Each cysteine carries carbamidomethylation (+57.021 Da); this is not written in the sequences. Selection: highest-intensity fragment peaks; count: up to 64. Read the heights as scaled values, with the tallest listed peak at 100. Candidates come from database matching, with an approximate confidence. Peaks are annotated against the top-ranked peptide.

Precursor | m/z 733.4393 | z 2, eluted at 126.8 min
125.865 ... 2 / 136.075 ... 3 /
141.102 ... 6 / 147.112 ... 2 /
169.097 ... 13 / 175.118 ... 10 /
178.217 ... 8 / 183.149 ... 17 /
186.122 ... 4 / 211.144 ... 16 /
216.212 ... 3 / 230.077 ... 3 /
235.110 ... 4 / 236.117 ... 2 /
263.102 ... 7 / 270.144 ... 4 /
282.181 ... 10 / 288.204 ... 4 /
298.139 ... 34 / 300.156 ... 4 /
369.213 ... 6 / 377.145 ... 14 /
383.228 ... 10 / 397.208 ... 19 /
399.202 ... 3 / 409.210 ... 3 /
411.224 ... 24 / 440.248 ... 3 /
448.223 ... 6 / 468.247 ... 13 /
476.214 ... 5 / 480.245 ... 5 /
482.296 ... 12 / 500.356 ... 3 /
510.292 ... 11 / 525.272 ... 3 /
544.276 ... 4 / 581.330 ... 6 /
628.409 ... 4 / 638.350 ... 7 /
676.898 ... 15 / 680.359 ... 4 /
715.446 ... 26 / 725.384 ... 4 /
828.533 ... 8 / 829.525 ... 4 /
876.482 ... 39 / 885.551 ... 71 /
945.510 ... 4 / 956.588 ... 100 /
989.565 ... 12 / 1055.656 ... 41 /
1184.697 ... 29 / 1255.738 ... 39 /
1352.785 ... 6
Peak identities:
y9 956.588
y8 885.551
y10 1055.656
y12 1255.738
int(PAE) 298.139
y11 1184.697
y6 715.446
b4 411.224
int(PAEV) 397.208
a2 183.149
b2 211.144
y13++ 676.898
int(PAEVA) 468.247
int(PA) 169.097
a5 482.296
b5 510.292
a4 383.228
y1 175.118
b3 282.181
y7 828.533
b7 638.350
y13 1352.785
int(PA-CO) 141.102
b6 581.330
int(AEV) 300.156
y2 288.204
y5 628.409
y4 500.356
Best hit: LPAEVAGLSQVLLR (almost certain)
PTMs: none
Elemental formula: C66H116N18O19
Mass error: -1.6 ppm
Taxon: Homo sapiens

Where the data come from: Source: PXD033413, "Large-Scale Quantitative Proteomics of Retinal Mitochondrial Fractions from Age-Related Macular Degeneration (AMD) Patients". Material from Homo sapiens was analysed. Sample details: material: retinal pigment epithelium, organelle-enriched fraction; clinical group: early AMD (Minnesota Grading System stage 2). Protease for the digest: trypsin. For these measurements the instrument was Orbitrap Fusion Lumos.